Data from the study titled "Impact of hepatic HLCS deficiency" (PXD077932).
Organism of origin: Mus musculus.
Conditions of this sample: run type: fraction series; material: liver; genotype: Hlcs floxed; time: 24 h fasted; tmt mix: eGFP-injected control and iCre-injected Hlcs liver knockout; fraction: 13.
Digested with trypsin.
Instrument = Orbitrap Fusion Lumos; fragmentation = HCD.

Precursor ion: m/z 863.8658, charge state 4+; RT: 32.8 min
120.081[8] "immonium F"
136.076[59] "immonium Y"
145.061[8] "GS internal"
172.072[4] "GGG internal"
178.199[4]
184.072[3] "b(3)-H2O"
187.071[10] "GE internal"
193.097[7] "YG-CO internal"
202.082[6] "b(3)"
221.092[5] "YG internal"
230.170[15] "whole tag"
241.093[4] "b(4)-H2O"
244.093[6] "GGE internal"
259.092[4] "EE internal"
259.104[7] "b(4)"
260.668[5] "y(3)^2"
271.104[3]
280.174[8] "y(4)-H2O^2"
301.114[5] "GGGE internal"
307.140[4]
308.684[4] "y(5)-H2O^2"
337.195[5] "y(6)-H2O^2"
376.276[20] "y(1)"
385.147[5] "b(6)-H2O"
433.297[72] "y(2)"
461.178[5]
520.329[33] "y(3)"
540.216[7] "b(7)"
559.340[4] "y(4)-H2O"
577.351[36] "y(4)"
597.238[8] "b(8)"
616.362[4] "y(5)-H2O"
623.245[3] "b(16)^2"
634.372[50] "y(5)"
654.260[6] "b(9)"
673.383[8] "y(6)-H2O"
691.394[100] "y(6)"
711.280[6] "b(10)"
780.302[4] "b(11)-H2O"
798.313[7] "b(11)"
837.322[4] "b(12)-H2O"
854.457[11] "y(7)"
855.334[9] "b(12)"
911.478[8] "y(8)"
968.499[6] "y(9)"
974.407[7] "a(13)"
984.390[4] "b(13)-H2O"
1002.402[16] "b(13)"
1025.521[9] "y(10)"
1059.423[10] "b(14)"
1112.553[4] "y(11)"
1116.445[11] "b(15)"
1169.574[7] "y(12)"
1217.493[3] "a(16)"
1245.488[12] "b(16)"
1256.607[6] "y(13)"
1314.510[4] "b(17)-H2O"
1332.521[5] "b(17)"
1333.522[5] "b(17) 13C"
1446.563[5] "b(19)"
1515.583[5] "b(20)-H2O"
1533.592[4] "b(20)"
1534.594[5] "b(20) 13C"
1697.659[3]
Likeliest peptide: GGSGGSHGGGSGFGGESGGSYGGGEEASGSGGGYGGGSGK[+229.1629] (99%)
Modified residues: a TMT 6/10/11-plex tag on K40
Error: -0.9 ppm
Backbone bonds with an ion: 28 of 39
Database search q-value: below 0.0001
Source protein: Keratin, type I cytoskeletal 9 (KRT9, P35527)
Location: 580-619
Order taken from the database: G1-S3, G5-H7, Y21-A27